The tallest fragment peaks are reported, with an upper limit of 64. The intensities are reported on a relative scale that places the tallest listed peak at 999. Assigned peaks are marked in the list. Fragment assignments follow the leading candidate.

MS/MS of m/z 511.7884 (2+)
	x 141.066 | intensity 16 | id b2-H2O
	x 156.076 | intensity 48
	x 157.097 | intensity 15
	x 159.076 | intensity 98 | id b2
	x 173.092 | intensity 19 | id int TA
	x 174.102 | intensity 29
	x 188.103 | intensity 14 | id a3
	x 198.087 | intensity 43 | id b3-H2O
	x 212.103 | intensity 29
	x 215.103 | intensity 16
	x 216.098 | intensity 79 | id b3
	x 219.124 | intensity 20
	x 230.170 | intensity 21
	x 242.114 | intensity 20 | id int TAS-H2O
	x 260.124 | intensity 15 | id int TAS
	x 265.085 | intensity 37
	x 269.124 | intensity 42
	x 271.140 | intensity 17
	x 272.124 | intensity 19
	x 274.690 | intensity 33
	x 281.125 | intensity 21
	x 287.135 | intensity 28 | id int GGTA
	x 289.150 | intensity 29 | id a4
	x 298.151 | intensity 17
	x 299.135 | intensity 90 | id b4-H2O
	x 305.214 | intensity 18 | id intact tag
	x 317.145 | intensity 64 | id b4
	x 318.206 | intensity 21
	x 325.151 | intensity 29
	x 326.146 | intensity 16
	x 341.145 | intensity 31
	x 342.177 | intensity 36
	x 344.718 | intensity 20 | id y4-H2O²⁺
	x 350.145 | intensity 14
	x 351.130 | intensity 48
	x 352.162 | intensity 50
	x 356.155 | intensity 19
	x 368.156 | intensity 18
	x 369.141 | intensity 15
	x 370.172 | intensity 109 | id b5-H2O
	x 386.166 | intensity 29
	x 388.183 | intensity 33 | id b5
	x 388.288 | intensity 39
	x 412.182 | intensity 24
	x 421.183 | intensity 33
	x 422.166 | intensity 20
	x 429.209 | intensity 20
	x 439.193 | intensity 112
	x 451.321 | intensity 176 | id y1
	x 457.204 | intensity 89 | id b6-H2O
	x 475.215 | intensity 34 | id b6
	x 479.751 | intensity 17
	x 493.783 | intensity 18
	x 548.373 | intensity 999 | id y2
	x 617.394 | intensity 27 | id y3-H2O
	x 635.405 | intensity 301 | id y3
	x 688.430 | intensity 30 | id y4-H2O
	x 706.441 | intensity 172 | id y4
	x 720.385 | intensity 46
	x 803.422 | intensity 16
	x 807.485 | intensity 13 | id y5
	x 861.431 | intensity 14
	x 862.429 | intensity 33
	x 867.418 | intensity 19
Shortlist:
* TGGTASPK[+304.2071] | 0.90
PTMs: a TMTpro tag on K8; Molecular formula: C37[13C]7H76N10[15N]2O15; Share of listed intensity explained: 70%; Taxon: Mus musculus; Neutral mass: 1021.562 Da

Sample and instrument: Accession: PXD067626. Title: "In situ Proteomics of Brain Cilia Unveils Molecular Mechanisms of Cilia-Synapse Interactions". The sample was prepared from Mus musculus. Streptavidin bead enrichment of biotinylated proteins, on-bead trypsin digestion, TMTpro labelling, pooling, high-pH reversed-phase fractionation (6 or 12 fractions); nanoLC on Accucore C18 with FAIMS on Orbitrap Exploris 480 or Ascend, HCD MS2. Recorded for this sample: extract: streptavidin-enriched biotinylated proteins; fraction: fraction 3. The digestion used trypsin. Fragmentation technique: HCD.